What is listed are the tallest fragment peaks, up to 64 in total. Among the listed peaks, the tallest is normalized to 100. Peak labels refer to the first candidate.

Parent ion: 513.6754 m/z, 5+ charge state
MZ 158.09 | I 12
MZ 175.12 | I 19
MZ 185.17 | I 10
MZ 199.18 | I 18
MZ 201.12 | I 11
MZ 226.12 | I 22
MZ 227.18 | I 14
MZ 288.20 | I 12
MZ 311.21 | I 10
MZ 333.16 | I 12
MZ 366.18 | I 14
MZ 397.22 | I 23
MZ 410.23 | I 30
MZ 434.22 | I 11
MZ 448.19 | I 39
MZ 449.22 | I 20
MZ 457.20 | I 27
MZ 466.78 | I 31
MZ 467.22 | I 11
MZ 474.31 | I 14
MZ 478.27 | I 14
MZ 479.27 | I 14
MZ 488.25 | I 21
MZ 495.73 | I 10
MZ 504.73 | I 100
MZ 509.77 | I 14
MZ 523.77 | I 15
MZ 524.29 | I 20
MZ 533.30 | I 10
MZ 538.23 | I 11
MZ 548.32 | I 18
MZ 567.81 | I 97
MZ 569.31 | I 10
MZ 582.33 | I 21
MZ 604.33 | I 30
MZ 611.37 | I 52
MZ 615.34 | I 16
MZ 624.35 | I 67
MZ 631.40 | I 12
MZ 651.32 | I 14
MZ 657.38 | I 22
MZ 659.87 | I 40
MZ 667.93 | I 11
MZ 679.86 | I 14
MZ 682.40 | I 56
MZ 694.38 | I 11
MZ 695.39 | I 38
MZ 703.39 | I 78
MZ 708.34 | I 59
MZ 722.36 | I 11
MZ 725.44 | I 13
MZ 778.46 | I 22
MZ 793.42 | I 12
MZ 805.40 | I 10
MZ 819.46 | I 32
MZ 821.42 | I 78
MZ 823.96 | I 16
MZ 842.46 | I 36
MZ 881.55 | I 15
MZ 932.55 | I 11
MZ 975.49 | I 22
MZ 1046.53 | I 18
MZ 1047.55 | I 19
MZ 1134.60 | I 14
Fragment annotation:
175.12	y1 +R
288.20	y2 +L
474.31	y3 +K(cm)
611.37	y4 +H
682.40	y5 +A
819.46	y6 +H
410.23	y6^2
932.55	y7 +L
466.78	y7^2
524.29	y8^2 +D
1134.60	y9 +S
567.81	y9^2
624.35	y10^2 +L
659.87	y11^2 +A
703.39	y12^2 +S
823.96	y15^2 +GAL
708.34	b7
821.42	b8 +L
975.49	b10 +PG
488.25	b10^2
1046.53	b11 +A
523.77	b11^2
158.09	y1-17
615.34	y10-18^2
694.38	y12-18^2
793.42	a8
201.12	internal LS
226.12	internal PGA
366.18	internal HLD
Candidates: {"AVGHLDDLPGALSALSDLHAHK(cm)LR": 0.75}
Neutral mass: 2563.341 Da

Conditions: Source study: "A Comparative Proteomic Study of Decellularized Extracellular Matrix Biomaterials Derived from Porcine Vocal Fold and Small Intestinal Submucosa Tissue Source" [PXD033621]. Source organism: Sus scrofa. The sample: material: vocal fold; treatment: decellularized. Enzymatic digestion was performed using trypsin. MS used: Orbitrap Fusion.